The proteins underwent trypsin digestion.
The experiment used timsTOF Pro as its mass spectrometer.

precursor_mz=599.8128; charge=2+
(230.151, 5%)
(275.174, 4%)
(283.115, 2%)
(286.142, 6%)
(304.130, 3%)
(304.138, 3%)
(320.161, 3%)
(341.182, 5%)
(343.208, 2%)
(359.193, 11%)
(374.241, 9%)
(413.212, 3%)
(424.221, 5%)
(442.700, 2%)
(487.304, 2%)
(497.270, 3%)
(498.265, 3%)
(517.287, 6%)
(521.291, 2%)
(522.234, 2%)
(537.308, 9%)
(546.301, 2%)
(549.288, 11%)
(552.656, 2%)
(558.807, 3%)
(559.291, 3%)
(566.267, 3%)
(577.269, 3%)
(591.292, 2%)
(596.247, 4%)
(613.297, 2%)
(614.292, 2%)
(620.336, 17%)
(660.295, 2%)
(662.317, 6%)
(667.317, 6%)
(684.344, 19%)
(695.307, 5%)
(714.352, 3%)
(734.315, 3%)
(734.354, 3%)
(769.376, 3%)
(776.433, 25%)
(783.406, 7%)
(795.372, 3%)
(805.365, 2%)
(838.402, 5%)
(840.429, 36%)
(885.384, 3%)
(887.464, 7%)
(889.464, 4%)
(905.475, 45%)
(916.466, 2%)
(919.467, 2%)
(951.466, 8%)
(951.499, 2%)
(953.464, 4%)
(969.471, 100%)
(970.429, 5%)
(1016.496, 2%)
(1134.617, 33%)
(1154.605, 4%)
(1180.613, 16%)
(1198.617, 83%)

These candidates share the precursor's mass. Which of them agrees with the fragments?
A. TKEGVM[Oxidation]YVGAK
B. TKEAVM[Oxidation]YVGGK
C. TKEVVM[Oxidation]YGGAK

The answer is A, TKEGVM[Oxidation]YVGAK.

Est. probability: 99%
Fragment annotation:
969.471 y9+
1198.617 precursor+
905.475 y9-CH4SO+
840.429 y8+
776.433 y8-CH4SO+
684.344 y6+
359.193 b3+
549.288 y10++
374.241 y4+
537.308 y5+
951.466 y9-H2O+
783.406 y7+
286.142 internal EGV
667.317 y6-NH3+
662.317 b6+
517.287 y10-CH4SO++
230.151 b2+
341.182 b3-H2O+
275.174 y3+
497.270 b5-H2O+
320.161 internal YVG
498.265 b5-NH3+
591.292 precursor-NH3++